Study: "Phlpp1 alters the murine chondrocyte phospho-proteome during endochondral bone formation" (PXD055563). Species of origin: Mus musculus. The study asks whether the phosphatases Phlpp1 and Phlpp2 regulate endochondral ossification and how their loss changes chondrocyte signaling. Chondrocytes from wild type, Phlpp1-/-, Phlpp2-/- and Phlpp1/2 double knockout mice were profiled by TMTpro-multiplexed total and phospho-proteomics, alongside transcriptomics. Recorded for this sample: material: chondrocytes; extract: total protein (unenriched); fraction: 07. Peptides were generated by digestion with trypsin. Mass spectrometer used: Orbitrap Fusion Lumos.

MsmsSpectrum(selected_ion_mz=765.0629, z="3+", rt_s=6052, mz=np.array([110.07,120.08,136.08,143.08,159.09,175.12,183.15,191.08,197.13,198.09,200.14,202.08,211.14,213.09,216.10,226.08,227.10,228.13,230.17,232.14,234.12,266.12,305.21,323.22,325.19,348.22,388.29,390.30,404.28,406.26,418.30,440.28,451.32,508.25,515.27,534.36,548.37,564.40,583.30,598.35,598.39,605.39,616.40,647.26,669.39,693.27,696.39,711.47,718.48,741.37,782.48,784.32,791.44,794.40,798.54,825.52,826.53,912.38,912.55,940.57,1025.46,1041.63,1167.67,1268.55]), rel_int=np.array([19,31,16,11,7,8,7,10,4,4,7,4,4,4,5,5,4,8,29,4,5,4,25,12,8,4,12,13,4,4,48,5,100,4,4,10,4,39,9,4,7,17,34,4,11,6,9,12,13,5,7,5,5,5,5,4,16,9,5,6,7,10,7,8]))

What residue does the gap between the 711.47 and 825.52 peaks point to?
The observed gap, 114.05, agrees with the residue mass of asparagine (N), 114.04.

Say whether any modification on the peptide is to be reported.
Yes, the following: a TMTpro tag on K16.

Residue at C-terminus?
Lysine, symbol K.

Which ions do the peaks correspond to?
y1 451.32
y2 564.40
y3 711.47
y4 825.52
y5 912.55
b5 647.26
b6 784.32
b7 912.38
b8 1025.46
b10 1268.55
a2 191.08
internal HQLE 508.25
imm(H) 110.07
imm(F) 120.08
imm(W) 159.09
cleaved tag 305.21

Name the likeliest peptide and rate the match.
SMQNWHQLENLSNFIK[+304.2071]
Est. probability: 0.98
Also possible: none found

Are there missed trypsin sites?
No missed cleavages.

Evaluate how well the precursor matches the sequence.
By calculation the m/z is 765.0621, which means an error of +1.0 ppm.

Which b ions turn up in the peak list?
b5, b6, b7, b8 and b10.